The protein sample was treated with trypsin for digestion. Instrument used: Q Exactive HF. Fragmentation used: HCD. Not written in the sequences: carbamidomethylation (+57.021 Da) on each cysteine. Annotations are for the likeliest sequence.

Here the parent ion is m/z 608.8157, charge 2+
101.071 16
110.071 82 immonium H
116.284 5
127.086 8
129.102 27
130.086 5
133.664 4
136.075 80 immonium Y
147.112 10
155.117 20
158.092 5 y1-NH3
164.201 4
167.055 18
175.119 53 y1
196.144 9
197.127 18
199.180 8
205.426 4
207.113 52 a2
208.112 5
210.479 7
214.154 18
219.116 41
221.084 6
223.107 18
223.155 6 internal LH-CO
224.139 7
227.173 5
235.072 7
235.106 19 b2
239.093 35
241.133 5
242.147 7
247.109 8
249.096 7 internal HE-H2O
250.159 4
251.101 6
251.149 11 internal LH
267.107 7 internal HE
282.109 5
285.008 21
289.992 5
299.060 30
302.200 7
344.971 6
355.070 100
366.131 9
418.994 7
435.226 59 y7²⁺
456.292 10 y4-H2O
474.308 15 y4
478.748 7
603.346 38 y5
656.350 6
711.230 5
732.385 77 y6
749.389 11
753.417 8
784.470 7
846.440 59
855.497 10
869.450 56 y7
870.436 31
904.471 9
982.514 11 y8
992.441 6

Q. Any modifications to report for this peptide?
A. Nope.

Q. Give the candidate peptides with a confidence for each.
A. AYLHEESIVR
Reliability: 90%
Could also be: none found